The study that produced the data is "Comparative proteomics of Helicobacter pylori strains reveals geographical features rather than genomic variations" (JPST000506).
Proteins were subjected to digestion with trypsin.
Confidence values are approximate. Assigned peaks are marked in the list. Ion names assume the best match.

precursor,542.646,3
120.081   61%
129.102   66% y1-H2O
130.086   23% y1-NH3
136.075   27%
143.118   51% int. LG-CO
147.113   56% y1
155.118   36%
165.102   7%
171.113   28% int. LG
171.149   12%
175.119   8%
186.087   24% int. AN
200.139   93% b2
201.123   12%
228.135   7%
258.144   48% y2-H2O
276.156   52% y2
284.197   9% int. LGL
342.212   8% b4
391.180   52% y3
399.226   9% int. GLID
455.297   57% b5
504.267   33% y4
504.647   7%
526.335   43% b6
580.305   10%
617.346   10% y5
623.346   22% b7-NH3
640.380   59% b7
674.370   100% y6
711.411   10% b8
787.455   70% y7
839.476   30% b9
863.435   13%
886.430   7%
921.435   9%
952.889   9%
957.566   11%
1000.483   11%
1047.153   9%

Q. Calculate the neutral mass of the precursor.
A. The expression (m/z − 1.00728) × 3 evaluates to 1624.916 Da.

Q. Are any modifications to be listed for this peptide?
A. Negative.

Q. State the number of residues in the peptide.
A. The peptide has 16 residues.

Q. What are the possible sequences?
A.
  KAAALANAQLGLIDEK (confidence 99%)